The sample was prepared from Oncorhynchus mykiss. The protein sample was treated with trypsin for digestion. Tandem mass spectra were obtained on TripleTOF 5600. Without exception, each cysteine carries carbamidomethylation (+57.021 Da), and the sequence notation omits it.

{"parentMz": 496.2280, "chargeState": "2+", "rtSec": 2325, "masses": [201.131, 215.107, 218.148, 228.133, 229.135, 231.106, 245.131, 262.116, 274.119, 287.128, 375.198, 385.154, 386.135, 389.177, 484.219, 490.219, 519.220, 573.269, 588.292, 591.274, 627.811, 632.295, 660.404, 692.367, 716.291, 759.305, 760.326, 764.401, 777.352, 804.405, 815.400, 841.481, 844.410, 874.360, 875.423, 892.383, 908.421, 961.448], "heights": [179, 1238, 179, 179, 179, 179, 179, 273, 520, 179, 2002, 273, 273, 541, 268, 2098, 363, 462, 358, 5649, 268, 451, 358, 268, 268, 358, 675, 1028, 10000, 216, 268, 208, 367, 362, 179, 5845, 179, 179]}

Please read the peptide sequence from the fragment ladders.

With m/z 496.2280 and charge 2+, the precursor has a neutral mass of 990.441 Da.

y ladder from the C-terminus, baseline water + proton = 19.018:
y? 375.198: +356.180 = unidentified residues
y? 490.219: +115.021 = D
y? 591.274: +101.055 = T
y? 777.352: +186.078 = W
y? 892.383: +115.031 = D
Between the last y ion and the whole peptide (MH+): 99.07 = V

These steps get as far as VDWTD<gap 356.180>, leaving the gaps open.

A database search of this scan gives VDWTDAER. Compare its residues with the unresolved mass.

356.180: AER, 356.181 by calculation
Peptide mass: 990.441 Da (calculated).

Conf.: firm, 99%
Fragment annotation: {"b2": 215.107, "y3": 375.198, "y6^2": 389.177, "b4-H2O": 484.219, "y4": 490.219, "y5-H2O": 573.269, "y5": 591.274, "y6-NH3": 760.326, "y6": 777.352, "y7-H2O": 874.360, "y7": 892.383}